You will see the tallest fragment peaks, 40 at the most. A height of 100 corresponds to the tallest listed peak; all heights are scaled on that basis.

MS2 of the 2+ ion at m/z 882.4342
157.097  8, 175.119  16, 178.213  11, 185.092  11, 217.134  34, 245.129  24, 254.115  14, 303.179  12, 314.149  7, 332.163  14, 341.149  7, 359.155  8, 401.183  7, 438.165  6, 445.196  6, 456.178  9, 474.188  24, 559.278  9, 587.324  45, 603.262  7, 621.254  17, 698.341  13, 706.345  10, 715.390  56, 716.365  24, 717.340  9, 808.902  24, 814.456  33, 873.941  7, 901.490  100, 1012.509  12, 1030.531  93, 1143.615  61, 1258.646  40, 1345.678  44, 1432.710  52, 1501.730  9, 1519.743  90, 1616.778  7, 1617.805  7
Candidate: FPSSSDLESVQGNIQR
Certainty: 0.99
Modifications: none; Formula: C74H118N22O28; Monoisotopic mass: 1762.8486 Da; Precursor mass error: +3.0 ppm; Intensity explained: 84%; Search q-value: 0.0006
Peak annotations: 157.097 is int PS-CO, 175.119 is y1+, 185.092 is int PS, 217.134 is a2+, 245.129 is b2+, 303.179 is y2+, 314.149 is b3-H2O+, 332.163 is b3+, 359.155 is int PSSS, 401.183 is b4-H2O+, 445.196 is int SDLE, 474.188 is int PSSSD, 587.324 is y5+, 621.254 is b6+, 715.390 is y6+, 808.902 is y15++, 814.456 is y7+, 901.490 is y8+, 1030.531 is y9+, 1143.615 is y10+, 1258.646 is y11+, 1345.678 is y12+, 1432.710 is y13+, 1501.730 is y14-H2O+, 1519.743 is y14+

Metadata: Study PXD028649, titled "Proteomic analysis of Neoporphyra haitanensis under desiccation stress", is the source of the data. Organism of origin: Pyropia haitanensis. The sample: material: thalli; treatment: hydrated (control). The proteins had been digested by trypsin. Instrument: Orbitrap Fusion Lumos; fragmentation: HCD.